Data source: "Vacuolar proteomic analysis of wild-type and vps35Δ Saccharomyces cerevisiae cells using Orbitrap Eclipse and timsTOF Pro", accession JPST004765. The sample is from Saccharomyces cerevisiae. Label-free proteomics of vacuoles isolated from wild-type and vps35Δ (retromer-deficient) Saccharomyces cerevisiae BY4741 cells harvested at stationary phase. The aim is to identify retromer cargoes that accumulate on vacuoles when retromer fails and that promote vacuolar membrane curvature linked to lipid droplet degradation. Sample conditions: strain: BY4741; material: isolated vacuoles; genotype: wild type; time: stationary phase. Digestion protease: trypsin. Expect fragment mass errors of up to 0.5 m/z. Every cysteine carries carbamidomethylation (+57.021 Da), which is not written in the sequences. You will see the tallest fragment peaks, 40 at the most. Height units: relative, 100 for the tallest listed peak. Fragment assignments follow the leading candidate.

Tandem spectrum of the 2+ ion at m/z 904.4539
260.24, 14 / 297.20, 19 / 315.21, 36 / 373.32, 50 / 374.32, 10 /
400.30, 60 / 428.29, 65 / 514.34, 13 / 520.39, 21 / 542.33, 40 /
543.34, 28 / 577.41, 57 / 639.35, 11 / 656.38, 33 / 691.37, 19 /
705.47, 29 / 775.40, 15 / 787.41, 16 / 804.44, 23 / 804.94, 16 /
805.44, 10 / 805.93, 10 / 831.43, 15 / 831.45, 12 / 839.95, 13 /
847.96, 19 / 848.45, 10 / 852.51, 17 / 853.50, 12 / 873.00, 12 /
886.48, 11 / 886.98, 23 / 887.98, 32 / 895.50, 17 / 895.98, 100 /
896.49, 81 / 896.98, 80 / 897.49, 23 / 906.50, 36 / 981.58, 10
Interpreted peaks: 260.24 = y(2) +IK | 373.32 = y(3) +L | 520.39 = y(4) +F | 577.41 = y(5) +G | 705.47 = y(6) +Q | 852.51 = y(7) +M(ox) | 804.44 = y(14) 2+ | 847.96 = y(15) 2+ +S | 315.21 = b(3) +LSN | 428.29 = b(4) +I | 542.33 = b(5) +N | 656.38 = b(6) +N | 297.20 = b(3)-H2O | 639.35 = b(6)-NH3 | 400.30 = a(4) | 514.34 = a(5) | 895.50 = precursor-H2O 2+ | 374.32 = y(3) M+1
Ranking:
* LSNINNGDQM(ox)QGFLIK 0.99
Mods: oxidation on M10 | Elemental formula: C77H126N22O26S | Calculated monoisotopic mass: 1806.8934 Da | Backbone bonds with an ion: 12 of 15 | Protein match: Ribonuclease T2-like (RNY1, Q02933) | Species: Saccharomyces cerevisiae